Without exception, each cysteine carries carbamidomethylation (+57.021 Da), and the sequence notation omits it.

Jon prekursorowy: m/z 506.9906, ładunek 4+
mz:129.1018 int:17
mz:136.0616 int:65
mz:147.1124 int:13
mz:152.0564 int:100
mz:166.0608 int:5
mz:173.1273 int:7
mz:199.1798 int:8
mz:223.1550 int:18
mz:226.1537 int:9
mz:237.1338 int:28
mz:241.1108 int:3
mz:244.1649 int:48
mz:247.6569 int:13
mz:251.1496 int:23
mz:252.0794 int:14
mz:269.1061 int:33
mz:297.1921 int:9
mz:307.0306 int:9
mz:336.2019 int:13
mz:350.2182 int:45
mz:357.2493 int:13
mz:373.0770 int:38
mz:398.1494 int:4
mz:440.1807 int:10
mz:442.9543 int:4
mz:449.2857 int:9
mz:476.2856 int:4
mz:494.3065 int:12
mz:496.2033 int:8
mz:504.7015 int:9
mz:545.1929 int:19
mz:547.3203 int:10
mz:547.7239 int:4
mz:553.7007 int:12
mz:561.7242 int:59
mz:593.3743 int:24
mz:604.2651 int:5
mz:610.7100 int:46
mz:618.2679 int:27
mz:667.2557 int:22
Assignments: {"147.1124": "y1+ +K", "244.1649": "y2+ +P", "357.2493": "y3+ +I", "494.3065": "y4+ +H", "247.6569": "y4++", "593.3743": "y5+ +V", "297.1921": "y5++", "269.1061": "b2+ +MH", "398.1494": "b3+ +E", "610.7100": "b9++", "667.2557": "b10++ +L", "129.1018": "y1-H2O+", "226.1537": "y2-H2O+", "440.1807": "b7-H3PO4++", "504.7015": "b8-H3PO4++", "561.7242": "b9-H3PO4++", "618.2679": "b10-H3PO4++", "241.1108": "a2+", "223.1550": "internal-HI-CO", "237.1338": "internal-VH", "251.1496": "internal-HI", "336.2019": "internal-VVH", "350.2182": "internal-VHI", "449.2857": "internal-LVVH"}
Ranking:
1. MHEFHS[+79.9663]QENLVVHIPK - confident, 99%
Modified residues: phosphorylation on S6
Calculated monoisotopic mass: 2023.9339 Da
Explained intensity: 62%
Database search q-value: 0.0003
Source protein: StAR-related lipid transfer protein 13 (STARD13, Q9Y3M8)
Residues: 384-399
Protein's organism: Homo sapiens
Neutral mass: 2023.933 Da

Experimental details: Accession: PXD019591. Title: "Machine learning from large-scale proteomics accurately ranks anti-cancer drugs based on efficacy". Organism of origin: Homo sapiens. Recorded for this sample: material: cancer cell line. Proteins were digested with trypsin. The mass spectrometer was Q Exactive Plus.